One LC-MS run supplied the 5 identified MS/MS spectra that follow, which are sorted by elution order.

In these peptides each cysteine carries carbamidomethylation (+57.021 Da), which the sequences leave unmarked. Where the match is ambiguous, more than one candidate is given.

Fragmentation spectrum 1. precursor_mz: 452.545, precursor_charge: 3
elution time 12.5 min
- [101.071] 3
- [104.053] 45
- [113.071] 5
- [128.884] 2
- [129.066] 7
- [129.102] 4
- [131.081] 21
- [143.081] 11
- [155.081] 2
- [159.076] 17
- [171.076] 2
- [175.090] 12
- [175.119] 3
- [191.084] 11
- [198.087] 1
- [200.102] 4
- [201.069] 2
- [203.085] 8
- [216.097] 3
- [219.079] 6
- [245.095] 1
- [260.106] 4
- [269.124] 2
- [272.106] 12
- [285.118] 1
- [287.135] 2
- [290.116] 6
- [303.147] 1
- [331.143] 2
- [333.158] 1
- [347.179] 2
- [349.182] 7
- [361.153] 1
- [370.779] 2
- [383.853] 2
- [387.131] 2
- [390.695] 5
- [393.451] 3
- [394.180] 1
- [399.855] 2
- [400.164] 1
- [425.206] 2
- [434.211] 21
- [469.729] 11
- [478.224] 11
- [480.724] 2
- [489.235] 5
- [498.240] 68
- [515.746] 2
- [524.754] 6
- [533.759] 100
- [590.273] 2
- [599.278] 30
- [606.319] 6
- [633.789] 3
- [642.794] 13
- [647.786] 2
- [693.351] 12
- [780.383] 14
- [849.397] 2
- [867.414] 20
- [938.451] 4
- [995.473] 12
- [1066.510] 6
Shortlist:
#1 ASMAGASSSKESSR, probability 99%
Mods: none; Elemental formula: C51H90N18O23S
Explained peaks:
- [101.071] 3 internal-AG-CO
- [104.053] 45 imm. M
- [113.071] 5 unassigned
- [128.884] 2 unassigned
- [129.066] 7 internal-AG
- [129.102] 4 unassigned
- [131.081] 21 a2
- [143.081] 11 unassigned
- [155.081] 2 unassigned
- [159.076] 17 b2
- [171.076] 2 unassigned
- [175.090] 12 internal-MA-CO
- [175.119] 3 y1
- [191.084] 11 internal-SM-CO
- [198.087] 1 internal-GAS-H2O
- [200.102] 4 internal-AGA
- [201.069] 2 internal-SM-H2O
- [203.085] 8 internal-MA
- [216.097] 3 internal-GAS
- [219.079] 6 internal-SM
- [245.095] 1 unassigned
- [260.106] 4 internal-MAG
- [269.124] 2 unassigned
- [272.106] 12 b3-H2O
- [285.118] 1 unassigned
- [287.135] 2 internal-AGAS
- [290.116] 6 b3
- [303.147] 1 unassigned
- [331.143] 2 internal-MAGA
- [333.158] 1 a4
- [347.179] 2 y6++
- [349.182] 7 y3
- [361.153] 1 b4
- [370.779] 2 unassigned
- [383.853] 2 unassigned
- [387.131] 2 unassigned
- [390.695] 5 y7++
- [393.451] 3 unassigned
- [394.180] 1 unassigned
- [399.855] 2 y12+++
- [400.164] 1 b5-H2O
- [425.206] 2 y8-H2O++
- [434.211] 21 y8++
- [469.729] 11 y9++
- [478.224] 11 y4
- [480.724] 2 unassigned
- [489.235] 5 y10-H2O++
- [498.240] 68 y10++
- [515.746] 2 unassigned
- [524.754] 6 y11-H2O++
- [533.759] 100 y11++
- [590.273] 2 y12-H2O++
- [599.278] 30 y12++
- [606.319] 6 y5
- [633.789] 3 y13-H2O++
- [642.794] 13 y13++
- [647.786] 2 unassigned
- [693.351] 12 y6
- [780.383] 14 y7
- [849.397] 2 y8-H2O
- [867.414] 20 y8
- [938.451] 4 y9
- [995.473] 12 y10
- [1066.510] 6 y11

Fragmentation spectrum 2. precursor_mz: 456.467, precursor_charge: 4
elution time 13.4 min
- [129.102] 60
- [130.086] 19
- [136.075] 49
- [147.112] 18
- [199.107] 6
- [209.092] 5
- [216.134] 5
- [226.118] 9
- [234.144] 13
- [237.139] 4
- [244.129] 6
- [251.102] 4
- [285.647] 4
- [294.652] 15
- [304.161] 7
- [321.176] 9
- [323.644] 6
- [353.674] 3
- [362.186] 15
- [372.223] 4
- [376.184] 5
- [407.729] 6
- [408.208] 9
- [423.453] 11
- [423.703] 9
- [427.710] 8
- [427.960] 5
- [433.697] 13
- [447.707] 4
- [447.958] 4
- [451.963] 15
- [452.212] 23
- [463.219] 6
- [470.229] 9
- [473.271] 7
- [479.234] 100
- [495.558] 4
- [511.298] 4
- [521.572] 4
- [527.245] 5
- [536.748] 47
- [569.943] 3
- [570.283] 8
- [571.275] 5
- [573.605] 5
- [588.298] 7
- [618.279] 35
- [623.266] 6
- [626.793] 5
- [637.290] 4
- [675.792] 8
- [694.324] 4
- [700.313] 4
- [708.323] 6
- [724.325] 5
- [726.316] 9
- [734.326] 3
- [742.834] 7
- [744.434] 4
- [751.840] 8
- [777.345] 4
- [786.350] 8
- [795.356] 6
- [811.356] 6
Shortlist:
#1 DKKTDYDTREYSSSK, probability 99%
Mods: none; Elemental formula: C76H119N21O31
Explained peaks:
- [129.102] 60 y1-H2O
- [130.086] 19 y1-NH3
- [136.075] 49 imm. Y
- [147.112] 18 y1
- [199.107] 6 unassigned
- [209.092] 5 unassigned
- [216.134] 5 a2
- [226.118] 9 b2-H2O
- [234.144] 13 y2
- [237.139] 4 b4++
- [244.129] 6 b2
- [251.102] 4 internal-YS
- [285.647] 4 b5-H2O++
- [294.652] 15 b5++
- [304.161] 7 unassigned
- [321.176] 9 y3
- [323.644] 6 unassigned
- [353.674] 3 unassigned
- [362.186] 15 unassigned
- [372.223] 4 b3
- [376.184] 5 b6++
- [407.729] 6 unassigned
- [408.208] 9 y4
- [423.453] 11 unassigned
- [423.703] 9 unassigned
- [427.710] 8 y14++++
- [427.960] 5 y14++++ iso1
- [433.697] 13 b7++
- [447.707] 4 unassigned
- [447.958] 4 unassigned
- [451.963] 15 precursor-H2O++++
- [452.212] 23 precursor-NH3++++
- [463.219] 6 unassigned
- [470.229] 9 y8-H2O++
- [473.271] 7 b4
- [479.234] 100 y8++
- [495.558] 4 unassigned
- [511.298] 4 unassigned
- [521.572] 4 unassigned
- [527.245] 5 y13+++
- [536.748] 47 y9++
- [569.943] 3 y14+++
- [570.283] 8 b5-H2O
- [571.275] 5 y5
- [573.605] 5 unassigned
- [588.298] 7 b5
- [618.279] 35 y10++
- [623.266] 6 unassigned
- [626.793] 5 b10++
- [637.290] 4 unassigned
- [675.792] 8 y11++
- [694.324] 4 unassigned
- [700.313] 4 y6
- [708.323] 6 b11++
- [724.325] 5 unassigned
- [726.316] 9 y12++
- [734.326] 3 unassigned
- [742.834] 7 b12-H2O++
- [744.434] 4 unassigned
- [751.840] 8 b12++
- [777.345] 4 unassigned
- [786.350] 8 b13-H2O++
- [795.356] 6 b13++
- [811.356] 6 unassigned

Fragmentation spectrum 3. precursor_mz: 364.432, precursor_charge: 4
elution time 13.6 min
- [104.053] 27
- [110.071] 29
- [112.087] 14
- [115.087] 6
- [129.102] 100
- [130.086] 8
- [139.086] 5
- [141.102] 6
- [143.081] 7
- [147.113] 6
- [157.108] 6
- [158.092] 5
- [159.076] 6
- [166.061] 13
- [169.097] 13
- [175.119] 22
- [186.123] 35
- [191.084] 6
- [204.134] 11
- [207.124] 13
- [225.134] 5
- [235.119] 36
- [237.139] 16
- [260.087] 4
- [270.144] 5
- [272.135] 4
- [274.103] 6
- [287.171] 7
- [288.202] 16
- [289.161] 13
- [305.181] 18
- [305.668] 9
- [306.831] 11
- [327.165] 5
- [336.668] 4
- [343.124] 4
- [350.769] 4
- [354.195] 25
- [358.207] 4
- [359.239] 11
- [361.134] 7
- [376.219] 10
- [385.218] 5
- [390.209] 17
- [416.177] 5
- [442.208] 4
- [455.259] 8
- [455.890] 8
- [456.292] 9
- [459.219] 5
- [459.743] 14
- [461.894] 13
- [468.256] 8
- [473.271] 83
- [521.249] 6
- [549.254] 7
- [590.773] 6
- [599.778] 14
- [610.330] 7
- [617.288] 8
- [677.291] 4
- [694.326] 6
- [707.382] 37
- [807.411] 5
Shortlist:
#1 AGKTGN[Deamidated]SMPHPATGK, probability 99%
Mods: deamidation on N6; Elemental formula: C60H99N19O21S
Explained peaks:
- [104.053] 27 imm. M
- [110.071] 29 imm. H
- [112.087] 14 unassigned
- [115.087] 6 unassigned
- [129.102] 100 y1-H2O
- [130.086] 8 y1-NH3
- [139.086] 5 unassigned
- [141.102] 6 internal-PA-CO
- [143.081] 7 unassigned
- [147.113] 6 y1
- [157.108] 6 unassigned
- [158.092] 5 unassigned
- [159.076] 6 internal-TG
- [166.061] 13 unassigned
- [169.097] 13 internal-PA
- [175.119] 22 unassigned
- [186.123] 35 y2-H2O
- [191.084] 6 unassigned
- [204.134] 11 y2
- [207.124] 13 internal-PH-CO
- [225.134] 5 unassigned
- [235.119] 36 internal-PH
- [237.139] 16 y5++
- [260.087] 4 internal-GN[Deamidated]S
- [270.144] 5 internal-PAT
- [272.135] 4 unassigned
- [274.103] 6 internal-TGN[Deamidated]
- [287.171] 7 y3-H2O
- [288.202] 16 unassigned
- [289.161] 13 unassigned
- [305.181] 18 y3
- [305.668] 9 y6++
- [306.831] 11 unassigned
- [327.165] 5 internal-PATG
- [336.668] 4 unassigned
- [343.124] 4 unassigned
- [350.769] 4 unassigned
- [354.195] 25 y7++
- [358.207] 4 b4
- [359.239] 11 unassigned
- [361.134] 7 internal-TGN[Deamidated]S
- [376.219] 10 y4
- [385.218] 5 unassigned
- [390.209] 17 unassigned
- [416.177] 5 unassigned
- [442.208] 4 unassigned
- [455.259] 8 y5-H2O
- [455.890] 8 unassigned
- [456.292] 9 unassigned
- [459.219] 5 unassigned
- [459.743] 14 unassigned
- [461.894] 13 y14+++
- [468.256] 8 unassigned
- [473.271] 83 y5
- [521.249] 6 unassigned
- [549.254] 7 y11++
- [590.773] 6 y12-H2O++
- [599.778] 14 y12++
- [610.330] 7 y6
- [617.288] 8 b7
- [677.291] 4 unassigned
- [694.326] 6 unassigned
- [707.382] 37 y7
- [807.411] 5 unassigned

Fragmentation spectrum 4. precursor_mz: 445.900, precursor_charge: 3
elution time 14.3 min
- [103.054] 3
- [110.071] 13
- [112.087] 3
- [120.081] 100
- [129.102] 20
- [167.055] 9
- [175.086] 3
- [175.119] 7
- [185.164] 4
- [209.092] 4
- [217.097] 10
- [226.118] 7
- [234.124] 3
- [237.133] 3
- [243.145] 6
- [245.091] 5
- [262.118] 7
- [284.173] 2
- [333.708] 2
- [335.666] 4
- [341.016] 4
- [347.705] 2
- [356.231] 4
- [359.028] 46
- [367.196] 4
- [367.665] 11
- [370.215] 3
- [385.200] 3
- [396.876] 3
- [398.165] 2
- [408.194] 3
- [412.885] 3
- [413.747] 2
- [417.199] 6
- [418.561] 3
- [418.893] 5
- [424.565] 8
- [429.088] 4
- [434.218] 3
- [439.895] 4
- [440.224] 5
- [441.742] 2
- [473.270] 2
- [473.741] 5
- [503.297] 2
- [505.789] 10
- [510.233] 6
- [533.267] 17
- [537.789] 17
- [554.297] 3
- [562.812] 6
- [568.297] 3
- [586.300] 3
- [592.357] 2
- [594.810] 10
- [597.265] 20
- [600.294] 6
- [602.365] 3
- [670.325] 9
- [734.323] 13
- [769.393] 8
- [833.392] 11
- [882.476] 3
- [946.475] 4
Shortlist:
#1 FNKIVHSSM[Oxidation]TR, probability 99%
Mods: oxidation on M9; Elemental formula: C57H94N18O17S
Explained peaks:
- [103.054] 3 unassigned
- [110.071] 13 imm. H
- [112.087] 3 imm. R-NH3
- [120.081] 100 imm. F
- [129.102] 20 unassigned
- [167.055] 9 unassigned
- [175.086] 3 unassigned
- [175.119] 7 y1
- [185.164] 4 unassigned
- [209.092] 4 unassigned
- [217.097] 10 unassigned
- [226.118] 7 unassigned
- [234.124] 3 a2
- [237.133] 3 internal-VH
- [243.145] 6 b4-H2O++
- [245.091] 5 b2-NH3
- [262.118] 7 b2
- [284.173] 2 unassigned
- [333.708] 2 unassigned
- [335.666] 4 y6-CH4SO++
- [341.016] 4 unassigned
- [347.705] 2 unassigned
- [356.231] 4 internal-NKI
- [359.028] 46 unassigned
- [367.196] 4 unassigned
- [367.665] 11 y6++
- [370.215] 3 b6++
- [385.200] 3 y7-CH4SO++
- [396.876] 3 y10+++
- [398.165] 2 unassigned
- [408.194] 3 y7-H2O++
- [412.885] 3 unassigned
- [413.747] 2 unassigned
- [417.199] 6 y7++
- [418.561] 3 unassigned
- [418.893] 5 unassigned
- [424.565] 8 precursor-CH4SO+++
- [429.088] 4 unassigned
- [434.218] 3 unassigned
- [439.895] 4 precursor-H2O+++
- [440.224] 5 precursor-NH3+++
- [441.742] 2 y8-CH4SO++
- [473.270] 2 unassigned
- [473.741] 5 y8++
- [503.297] 2 b4
- [505.789] 10 y9-CH4SO++
- [510.233] 6 y4
- [533.267] 17 y5-CH4SO
- [537.789] 17 y9++
- [554.297] 3 unassigned
- [562.812] 6 y10-CH4SO++
- [568.297] 3 unassigned
- [586.300] 3 y10-NH3++
- [592.357] 2 unassigned
- [594.810] 10 y10++
- [597.265] 20 y5
- [600.294] 6 unassigned
- [602.365] 3 b5
- [670.325] 9 y6-CH4SO
- [734.323] 13 y6
- [769.393] 8 y7-CH4SO
- [833.392] 11 y7
- [882.476] 3 y8-CH4SO
- [946.475] 4 y8

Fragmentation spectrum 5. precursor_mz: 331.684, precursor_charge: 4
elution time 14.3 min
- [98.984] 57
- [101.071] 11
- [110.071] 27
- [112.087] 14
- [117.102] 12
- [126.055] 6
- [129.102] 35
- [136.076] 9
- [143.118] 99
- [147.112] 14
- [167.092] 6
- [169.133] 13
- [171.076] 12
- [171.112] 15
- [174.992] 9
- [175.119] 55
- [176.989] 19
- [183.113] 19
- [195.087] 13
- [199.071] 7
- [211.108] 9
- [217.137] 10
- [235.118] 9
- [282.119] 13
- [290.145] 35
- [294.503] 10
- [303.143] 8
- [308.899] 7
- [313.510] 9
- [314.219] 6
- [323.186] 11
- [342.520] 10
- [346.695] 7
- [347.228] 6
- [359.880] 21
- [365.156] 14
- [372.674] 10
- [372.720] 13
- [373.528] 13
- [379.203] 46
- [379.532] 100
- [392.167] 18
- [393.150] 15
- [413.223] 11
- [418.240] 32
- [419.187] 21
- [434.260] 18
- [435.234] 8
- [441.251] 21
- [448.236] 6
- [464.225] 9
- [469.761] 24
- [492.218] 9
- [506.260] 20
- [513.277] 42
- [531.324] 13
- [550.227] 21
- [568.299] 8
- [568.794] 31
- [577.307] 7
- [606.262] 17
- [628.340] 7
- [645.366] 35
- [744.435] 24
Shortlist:
#1 AVQSGHVNLKDR, probability 99%
Mods: none; Elemental formula: C55H94N20O18
Explained peaks:
- [98.984] 57 unassigned
- [101.071] 11 imm. Q
- [110.071] 27 imm. H
- [112.087] 14 imm. R-NH3
- [117.102] 12 unassigned
- [126.055] 6 unassigned
- [129.102] 35 unassigned
- [136.076] 9 unassigned
- [143.118] 99 a2
- [147.112] 14 unassigned
- [167.092] 6 internal-GH-CO
- [169.133] 13 unassigned
- [171.076] 12 unassigned
- [171.112] 15 b2
- [174.992] 9 unassigned
- [175.119] 55 y1
- [176.989] 19 unassigned
- [183.113] 19 unassigned
- [195.087] 13 internal-GH
- [199.071] 7 unassigned
- [211.108] 9 unassigned
- [217.137] 10 unassigned
- [235.118] 9 unassigned
- [282.119] 13 internal-SGH
- [290.145] 35 y2
- [294.503] 10 y7+++
- [303.143] 8 unassigned
- [308.899] 7 unassigned
- [313.510] 9 y8+++
- [314.219] 6 unassigned
- [323.186] 11 y5++
- [342.520] 10 y9+++
- [346.695] 7 unassigned
- [347.228] 6 unassigned
- [359.880] 21 unassigned
- [365.156] 14 unassigned
- [372.674] 10 unassigned
- [372.720] 13 y6++
- [373.528] 13 unassigned
- [379.203] 46 unassigned
- [379.532] 100 unassigned
- [392.167] 18 unassigned
- [393.150] 15 unassigned
- [413.223] 11 unassigned
- [418.240] 32 y3
- [419.187] 21 unassigned
- [434.260] 18 unassigned
- [435.234] 8 unassigned
- [441.251] 21 y7++
- [448.236] 6 unassigned
- [464.225] 9 unassigned
- [469.761] 24 y8++
- [492.218] 9 unassigned
- [506.260] 20 unassigned
- [513.277] 42 y9++
- [531.324] 13 y4
- [550.227] 21 unassigned
- [568.299] 8 y10-H2O++
- [568.794] 31 y10-NH3++
- [577.307] 7 y10++
- [606.262] 17 unassigned
- [628.340] 7 y5-NH3
- [645.366] 35 y5
- [744.435] 24 y6

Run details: Sample origin: Homo sapiens. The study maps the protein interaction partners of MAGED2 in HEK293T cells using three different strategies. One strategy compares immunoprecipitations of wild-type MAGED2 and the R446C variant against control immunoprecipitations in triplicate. Sample conditions: strain: HEK293T; material: cells. Proteins were subjected to digestion with trypsin. Which fragmentation method? HCD.